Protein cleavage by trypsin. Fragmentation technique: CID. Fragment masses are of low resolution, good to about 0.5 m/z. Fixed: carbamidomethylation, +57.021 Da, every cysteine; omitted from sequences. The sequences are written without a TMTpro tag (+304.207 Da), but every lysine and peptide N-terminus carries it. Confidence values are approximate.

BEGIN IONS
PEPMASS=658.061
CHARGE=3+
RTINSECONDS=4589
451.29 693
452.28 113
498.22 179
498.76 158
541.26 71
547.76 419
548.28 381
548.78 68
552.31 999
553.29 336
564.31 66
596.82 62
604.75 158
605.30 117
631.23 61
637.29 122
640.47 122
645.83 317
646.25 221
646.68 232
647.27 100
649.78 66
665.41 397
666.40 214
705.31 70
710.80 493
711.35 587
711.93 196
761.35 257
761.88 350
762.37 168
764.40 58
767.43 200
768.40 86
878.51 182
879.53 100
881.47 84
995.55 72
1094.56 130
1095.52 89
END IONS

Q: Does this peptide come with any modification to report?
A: Negative.

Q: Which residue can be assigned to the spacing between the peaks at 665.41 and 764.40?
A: gap=98.99; residue=valine (V); residue mass=99.07

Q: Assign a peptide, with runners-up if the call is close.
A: VYTVNNVNVITK - confident

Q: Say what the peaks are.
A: 451.29 y1, 552.31 y2, 665.41 y3, 764.40 y4, 878.51 y5, 767.43 b4, 881.47 b5, 995.55 b6, 498.22 b6++, 1094.56 b7, 547.76 b7++, 604.75 b8++, 711.35 b10++, 761.88 b11++, 452.28 y1 iso1, 553.29 y2 iso1, 666.40 y3 iso1, 768.40 b4 iso1, 879.53 y5 iso1, 1095.52 b7 iso1

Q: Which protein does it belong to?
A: Ankyrin repeat domain-containing protein 13A (ANKRD13A, Q8IZ07), residues 268 to 279.

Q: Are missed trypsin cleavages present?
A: None present.

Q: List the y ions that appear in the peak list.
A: y1, y2, y3, y4 and y5.

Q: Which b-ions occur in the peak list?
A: b4, b5, b6, b7, b8, b10 and b11.